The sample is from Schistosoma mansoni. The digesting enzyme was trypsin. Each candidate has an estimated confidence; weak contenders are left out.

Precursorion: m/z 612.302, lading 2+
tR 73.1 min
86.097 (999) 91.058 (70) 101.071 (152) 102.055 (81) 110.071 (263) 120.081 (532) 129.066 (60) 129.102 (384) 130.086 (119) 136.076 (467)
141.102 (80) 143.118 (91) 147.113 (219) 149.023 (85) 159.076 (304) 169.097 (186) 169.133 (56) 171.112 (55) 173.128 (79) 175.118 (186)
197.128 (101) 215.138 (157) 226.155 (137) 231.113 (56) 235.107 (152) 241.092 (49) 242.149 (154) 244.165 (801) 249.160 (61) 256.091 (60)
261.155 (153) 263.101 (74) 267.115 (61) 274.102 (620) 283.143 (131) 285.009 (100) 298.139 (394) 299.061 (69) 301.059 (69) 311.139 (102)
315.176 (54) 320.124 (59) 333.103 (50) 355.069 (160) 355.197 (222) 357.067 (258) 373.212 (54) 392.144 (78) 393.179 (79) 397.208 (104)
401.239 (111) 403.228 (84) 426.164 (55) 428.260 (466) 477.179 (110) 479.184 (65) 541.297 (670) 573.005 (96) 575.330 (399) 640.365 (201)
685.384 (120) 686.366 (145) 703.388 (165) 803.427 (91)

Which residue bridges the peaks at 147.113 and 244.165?
The difference is 97.052, which corresponds to proline (P), residue mass 97.053.

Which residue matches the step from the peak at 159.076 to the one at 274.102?
Gap: 115.026 | Match: aspartate (D) | Residue mass: 115.027

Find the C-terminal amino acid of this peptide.
K = lysine.

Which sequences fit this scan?
TGDFYVPAEPK (99%)

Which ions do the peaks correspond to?
- 147.113: y1
- 244.165: y2
- 373.212: y3
- 541.297: y5
- 640.365: y6
- 803.427: y7
- 159.076: b2
- 274.102: b3
- 129.102: y1-H2O
- 130.086: y1-NH3
- 226.155: y2-H2O
- 355.197: y3-H2O
- 256.091: b3-H2O
- 298.139: internal PAE
- 320.124: internal GDF
- 397.208: internal VPAE
- 426.164: internal DFY
- 102.055: E immonium
- 120.081: F immonium
- 136.076: Y immonium